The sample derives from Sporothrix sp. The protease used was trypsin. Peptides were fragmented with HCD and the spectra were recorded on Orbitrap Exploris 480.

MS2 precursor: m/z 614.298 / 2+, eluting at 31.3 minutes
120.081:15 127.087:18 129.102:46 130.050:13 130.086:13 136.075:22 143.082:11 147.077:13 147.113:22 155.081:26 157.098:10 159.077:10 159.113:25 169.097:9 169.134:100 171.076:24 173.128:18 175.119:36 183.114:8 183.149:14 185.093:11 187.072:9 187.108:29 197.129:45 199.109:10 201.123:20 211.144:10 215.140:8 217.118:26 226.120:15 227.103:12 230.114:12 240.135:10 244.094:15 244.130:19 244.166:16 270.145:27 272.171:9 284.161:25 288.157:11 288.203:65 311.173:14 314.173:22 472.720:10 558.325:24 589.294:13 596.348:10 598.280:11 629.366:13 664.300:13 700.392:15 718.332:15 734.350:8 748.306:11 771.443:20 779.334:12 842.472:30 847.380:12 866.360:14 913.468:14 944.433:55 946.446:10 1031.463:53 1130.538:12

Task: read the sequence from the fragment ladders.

The precursor's neutral mass is 1226.581 Da, given m/z 614.298 and charge 2+.

The y-ion series, read from the C-terminus, with a start of 19.018 (water plus a proton):
y1 175.119: +156.101 = R
y2 288.203: +113.084 = L/I
y(n) 589.294: +301.091 = perhaps D + W (order unknown)
y(n) 718.332: +129.038 = E
y(n) 847.380: +129.048 = E
y(n) 944.433: +97.053 = P
y(n) 1031.463: +87.030 = S
y(n) 1130.538: +99.075 = V
Beyond the last y ion, up to the whole peptide (MH+): 97.05 = P

b ladder (N-terminus first), start = proton (1.007):
b2 197.129: +196.122 = perhaps P + V (order unknown)
b3 284.161: +87.032 = S

Partial sequence: PVSPEE[gap 301.091]LR. L stands for leucine or isoleucine, which have the same mass.

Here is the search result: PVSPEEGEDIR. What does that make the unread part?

Gap 301.091 -> GED (301.091)
Whole peptide: calculated 1226.578 Da, measured 1226.581.

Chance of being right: 99%
Interpreted peaks: 169.134 [a2]; 288.203 [y2]; 944.433 [y8]; 1031.463 [y9]; 197.129 [b2]; 175.119 [y1]; 284.161 [b3]; 718.332 [y6]; 589.294 [y5]; 847.380 [y7]; 1130.538 [y10]; 472.720 [y8^2]